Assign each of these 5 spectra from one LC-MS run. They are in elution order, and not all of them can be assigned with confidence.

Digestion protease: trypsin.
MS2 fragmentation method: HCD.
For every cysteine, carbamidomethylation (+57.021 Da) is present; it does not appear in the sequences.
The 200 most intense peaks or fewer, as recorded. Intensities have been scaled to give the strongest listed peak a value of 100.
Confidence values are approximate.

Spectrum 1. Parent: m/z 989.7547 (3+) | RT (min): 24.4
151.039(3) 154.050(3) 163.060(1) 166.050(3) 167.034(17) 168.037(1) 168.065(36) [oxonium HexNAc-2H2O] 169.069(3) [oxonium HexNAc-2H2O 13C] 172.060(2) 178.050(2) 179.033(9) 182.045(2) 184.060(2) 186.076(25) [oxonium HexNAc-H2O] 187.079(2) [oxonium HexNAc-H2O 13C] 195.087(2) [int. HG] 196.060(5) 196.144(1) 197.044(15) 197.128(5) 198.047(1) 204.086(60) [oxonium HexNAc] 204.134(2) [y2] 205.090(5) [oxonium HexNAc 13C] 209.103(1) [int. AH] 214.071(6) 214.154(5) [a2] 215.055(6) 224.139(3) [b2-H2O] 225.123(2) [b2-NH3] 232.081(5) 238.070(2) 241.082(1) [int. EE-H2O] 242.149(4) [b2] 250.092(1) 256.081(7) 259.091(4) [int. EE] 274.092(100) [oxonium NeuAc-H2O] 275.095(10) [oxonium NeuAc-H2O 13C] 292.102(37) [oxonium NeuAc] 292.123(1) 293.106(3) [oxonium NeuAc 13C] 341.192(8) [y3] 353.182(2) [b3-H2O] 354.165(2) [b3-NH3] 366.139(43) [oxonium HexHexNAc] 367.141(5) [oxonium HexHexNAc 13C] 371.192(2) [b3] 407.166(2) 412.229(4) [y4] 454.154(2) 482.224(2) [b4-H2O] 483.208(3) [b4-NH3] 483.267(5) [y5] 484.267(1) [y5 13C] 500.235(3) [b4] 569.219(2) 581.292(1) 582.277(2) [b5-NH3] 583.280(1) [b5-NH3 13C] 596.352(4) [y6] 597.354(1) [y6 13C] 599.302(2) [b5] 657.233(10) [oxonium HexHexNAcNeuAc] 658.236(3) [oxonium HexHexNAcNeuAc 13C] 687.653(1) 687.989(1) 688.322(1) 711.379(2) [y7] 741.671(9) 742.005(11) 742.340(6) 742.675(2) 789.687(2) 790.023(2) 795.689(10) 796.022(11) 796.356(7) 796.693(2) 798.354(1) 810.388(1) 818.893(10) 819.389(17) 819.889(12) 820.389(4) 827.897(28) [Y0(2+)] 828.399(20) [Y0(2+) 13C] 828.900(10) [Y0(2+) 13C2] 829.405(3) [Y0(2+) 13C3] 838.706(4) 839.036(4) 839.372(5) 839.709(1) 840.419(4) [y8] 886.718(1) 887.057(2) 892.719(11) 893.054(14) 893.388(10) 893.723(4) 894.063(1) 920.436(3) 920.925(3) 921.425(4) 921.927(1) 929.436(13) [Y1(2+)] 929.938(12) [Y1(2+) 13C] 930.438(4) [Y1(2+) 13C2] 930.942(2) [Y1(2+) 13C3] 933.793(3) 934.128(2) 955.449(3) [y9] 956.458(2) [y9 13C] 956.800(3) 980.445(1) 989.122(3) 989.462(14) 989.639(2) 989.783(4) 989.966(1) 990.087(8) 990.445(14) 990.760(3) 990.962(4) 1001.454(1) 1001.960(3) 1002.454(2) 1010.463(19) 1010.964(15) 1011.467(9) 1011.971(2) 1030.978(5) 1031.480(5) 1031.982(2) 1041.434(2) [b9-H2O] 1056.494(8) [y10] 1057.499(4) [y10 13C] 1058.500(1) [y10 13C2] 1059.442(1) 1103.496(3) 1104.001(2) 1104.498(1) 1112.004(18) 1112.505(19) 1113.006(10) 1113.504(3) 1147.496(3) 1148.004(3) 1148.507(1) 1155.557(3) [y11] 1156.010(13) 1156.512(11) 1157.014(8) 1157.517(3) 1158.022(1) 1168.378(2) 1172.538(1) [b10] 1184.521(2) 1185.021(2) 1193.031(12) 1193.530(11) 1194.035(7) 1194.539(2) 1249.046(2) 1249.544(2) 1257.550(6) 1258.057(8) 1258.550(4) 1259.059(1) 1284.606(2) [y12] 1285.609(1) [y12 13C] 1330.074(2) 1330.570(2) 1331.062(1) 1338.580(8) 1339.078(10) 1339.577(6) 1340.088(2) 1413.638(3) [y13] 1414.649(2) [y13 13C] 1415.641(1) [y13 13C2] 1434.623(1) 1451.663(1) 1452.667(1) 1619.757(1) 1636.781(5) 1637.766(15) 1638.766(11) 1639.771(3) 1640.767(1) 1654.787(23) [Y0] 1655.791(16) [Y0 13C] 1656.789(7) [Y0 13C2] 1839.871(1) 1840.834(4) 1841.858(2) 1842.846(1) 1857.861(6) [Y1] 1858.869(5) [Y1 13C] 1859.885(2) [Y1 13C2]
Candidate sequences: {"QLEEVT[+1312.4552]DEDIAAHGK": 0.90}
Modifications: O-linked sugar of composition HexNAc2Hex2NeuAc2 on T6 | Stretches of unproven order: Q1-L2, G14-K15

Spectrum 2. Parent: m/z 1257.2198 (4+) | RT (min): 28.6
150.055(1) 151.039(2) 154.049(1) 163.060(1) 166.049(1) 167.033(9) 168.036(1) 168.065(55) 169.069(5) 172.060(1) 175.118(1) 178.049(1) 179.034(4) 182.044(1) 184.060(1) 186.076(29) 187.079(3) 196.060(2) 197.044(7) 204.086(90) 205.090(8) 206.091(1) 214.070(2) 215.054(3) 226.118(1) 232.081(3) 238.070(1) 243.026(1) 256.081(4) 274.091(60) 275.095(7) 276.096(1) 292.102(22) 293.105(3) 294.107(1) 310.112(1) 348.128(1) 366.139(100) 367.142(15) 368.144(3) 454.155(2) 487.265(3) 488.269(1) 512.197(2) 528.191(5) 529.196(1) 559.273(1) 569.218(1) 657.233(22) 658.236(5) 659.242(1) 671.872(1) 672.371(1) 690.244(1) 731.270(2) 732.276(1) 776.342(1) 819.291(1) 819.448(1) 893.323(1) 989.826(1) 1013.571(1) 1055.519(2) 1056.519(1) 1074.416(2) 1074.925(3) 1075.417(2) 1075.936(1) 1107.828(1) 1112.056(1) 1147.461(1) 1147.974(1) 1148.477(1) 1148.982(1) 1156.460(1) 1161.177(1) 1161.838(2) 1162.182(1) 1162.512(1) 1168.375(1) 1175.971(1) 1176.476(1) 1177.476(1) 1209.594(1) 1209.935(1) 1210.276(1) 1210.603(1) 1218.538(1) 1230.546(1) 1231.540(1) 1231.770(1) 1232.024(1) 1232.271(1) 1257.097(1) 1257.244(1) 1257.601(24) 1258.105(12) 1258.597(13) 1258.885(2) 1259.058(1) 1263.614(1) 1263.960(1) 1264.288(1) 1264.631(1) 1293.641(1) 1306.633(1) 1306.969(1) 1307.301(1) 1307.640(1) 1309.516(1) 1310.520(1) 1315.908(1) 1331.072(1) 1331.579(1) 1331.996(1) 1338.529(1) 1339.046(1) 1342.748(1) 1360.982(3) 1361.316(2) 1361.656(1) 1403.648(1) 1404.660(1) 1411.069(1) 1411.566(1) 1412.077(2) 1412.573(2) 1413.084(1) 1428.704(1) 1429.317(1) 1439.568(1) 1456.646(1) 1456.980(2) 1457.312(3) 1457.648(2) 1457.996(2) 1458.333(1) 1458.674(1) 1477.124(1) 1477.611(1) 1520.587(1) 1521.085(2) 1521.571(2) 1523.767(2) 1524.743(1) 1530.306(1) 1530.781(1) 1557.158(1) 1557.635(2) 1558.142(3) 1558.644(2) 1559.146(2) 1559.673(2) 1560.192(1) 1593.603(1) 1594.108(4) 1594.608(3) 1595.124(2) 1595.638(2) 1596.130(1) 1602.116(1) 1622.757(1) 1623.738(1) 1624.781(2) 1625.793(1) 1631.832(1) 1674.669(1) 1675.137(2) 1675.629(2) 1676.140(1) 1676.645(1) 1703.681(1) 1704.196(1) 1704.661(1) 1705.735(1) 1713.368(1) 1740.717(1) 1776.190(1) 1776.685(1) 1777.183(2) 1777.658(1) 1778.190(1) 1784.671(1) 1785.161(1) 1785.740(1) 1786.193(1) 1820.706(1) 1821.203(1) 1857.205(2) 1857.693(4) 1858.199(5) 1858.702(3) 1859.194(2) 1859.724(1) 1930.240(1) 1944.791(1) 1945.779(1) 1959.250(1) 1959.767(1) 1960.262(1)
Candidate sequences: unknown

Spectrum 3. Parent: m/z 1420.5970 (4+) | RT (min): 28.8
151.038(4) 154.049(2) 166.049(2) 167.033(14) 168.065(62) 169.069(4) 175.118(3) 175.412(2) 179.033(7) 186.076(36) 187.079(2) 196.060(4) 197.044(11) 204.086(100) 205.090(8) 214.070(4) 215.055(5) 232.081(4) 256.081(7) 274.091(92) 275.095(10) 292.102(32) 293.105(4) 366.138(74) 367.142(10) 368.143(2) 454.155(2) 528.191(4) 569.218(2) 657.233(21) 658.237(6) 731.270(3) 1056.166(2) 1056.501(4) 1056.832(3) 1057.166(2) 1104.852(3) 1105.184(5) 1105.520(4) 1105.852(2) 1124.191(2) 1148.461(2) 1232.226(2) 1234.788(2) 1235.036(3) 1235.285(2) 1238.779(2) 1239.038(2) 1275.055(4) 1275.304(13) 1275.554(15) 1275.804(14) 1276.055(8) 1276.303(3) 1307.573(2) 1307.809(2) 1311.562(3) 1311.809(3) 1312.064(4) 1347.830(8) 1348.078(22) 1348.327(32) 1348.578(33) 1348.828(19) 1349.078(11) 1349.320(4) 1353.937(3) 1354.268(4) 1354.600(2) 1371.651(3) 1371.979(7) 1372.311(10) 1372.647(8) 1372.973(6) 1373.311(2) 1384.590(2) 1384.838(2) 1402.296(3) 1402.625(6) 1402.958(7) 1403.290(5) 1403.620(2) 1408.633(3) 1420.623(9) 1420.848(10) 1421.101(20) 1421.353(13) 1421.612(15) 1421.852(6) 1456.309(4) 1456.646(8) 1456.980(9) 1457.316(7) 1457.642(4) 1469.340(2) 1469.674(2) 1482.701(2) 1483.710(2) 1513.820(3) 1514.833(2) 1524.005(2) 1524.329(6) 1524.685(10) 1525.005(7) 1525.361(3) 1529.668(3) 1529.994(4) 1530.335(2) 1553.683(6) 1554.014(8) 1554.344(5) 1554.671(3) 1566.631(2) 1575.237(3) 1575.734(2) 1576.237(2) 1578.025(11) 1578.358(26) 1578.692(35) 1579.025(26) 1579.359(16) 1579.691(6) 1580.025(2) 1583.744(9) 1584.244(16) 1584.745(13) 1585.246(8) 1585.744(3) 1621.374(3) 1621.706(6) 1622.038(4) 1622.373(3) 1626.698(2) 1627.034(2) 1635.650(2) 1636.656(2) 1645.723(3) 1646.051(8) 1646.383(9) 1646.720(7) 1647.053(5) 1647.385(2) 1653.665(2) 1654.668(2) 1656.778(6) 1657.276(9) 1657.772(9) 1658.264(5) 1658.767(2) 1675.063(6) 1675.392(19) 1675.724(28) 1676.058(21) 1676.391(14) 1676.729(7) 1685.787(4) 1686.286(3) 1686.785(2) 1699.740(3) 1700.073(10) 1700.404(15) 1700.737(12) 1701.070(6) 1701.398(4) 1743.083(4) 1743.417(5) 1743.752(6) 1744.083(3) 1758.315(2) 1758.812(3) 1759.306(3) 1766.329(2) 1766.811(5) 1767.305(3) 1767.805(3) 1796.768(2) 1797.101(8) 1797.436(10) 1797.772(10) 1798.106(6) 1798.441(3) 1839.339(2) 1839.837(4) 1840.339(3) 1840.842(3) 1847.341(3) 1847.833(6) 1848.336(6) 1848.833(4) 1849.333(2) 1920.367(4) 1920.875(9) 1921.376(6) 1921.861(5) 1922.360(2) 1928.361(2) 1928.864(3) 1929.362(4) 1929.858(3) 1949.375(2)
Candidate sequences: no confident match

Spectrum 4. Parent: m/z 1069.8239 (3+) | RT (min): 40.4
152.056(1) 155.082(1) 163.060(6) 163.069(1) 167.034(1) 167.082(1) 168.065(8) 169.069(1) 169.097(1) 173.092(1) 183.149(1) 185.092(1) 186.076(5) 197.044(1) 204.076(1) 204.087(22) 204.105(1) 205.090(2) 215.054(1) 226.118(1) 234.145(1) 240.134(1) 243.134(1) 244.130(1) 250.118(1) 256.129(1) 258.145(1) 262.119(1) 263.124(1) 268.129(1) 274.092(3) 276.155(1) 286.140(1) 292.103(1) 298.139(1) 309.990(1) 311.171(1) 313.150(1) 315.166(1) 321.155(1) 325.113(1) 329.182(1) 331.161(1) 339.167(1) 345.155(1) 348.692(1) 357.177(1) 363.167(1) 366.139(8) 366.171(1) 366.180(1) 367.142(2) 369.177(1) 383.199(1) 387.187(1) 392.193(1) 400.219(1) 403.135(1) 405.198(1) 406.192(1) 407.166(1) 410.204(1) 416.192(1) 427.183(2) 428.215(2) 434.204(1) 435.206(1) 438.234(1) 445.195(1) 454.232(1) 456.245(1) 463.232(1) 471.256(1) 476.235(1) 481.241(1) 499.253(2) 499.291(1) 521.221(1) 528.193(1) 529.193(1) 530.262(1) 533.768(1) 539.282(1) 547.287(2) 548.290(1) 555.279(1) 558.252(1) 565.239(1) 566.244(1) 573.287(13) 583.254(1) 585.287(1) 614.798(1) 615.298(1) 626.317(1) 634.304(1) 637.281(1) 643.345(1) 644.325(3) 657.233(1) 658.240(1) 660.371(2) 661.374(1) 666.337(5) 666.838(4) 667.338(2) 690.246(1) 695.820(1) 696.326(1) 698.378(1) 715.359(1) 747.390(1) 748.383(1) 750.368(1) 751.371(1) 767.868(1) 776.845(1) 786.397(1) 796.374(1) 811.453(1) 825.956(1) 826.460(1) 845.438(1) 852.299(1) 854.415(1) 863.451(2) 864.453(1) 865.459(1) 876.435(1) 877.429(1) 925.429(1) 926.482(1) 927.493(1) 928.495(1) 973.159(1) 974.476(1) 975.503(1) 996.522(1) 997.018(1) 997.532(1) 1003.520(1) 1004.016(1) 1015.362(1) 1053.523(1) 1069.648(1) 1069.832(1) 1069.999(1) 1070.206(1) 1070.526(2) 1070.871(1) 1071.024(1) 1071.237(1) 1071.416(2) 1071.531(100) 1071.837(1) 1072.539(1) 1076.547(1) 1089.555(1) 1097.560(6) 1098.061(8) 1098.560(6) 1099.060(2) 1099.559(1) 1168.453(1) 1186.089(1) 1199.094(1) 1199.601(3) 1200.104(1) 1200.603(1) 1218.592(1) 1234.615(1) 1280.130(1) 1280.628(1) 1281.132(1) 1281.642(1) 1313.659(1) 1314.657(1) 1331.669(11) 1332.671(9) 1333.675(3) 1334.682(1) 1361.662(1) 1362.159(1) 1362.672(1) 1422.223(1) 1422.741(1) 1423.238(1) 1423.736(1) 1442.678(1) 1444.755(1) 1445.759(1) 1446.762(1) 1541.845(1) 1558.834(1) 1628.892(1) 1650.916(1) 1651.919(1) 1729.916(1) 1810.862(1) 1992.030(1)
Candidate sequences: unidentified

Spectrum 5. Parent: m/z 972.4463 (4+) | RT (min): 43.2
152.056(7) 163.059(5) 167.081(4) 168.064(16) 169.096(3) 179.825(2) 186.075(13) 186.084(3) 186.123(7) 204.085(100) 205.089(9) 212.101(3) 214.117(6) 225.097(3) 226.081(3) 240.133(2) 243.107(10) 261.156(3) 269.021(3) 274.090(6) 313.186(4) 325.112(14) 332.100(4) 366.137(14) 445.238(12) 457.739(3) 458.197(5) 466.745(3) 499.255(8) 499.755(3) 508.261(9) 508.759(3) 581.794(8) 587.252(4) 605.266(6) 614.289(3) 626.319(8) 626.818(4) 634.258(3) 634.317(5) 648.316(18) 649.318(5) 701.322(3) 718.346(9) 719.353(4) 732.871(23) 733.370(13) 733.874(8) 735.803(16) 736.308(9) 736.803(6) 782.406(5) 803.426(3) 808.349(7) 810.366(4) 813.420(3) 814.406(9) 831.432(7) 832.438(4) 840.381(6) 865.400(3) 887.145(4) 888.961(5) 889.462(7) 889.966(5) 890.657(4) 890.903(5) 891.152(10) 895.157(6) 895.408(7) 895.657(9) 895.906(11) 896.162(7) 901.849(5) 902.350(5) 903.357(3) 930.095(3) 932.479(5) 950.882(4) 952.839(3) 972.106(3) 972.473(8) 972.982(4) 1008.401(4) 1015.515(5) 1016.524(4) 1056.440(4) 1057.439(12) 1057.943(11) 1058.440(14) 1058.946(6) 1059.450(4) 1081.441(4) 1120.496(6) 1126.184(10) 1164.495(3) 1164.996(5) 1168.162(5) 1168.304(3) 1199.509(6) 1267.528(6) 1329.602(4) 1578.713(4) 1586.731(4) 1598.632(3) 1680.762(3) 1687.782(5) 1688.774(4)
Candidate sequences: no reliable match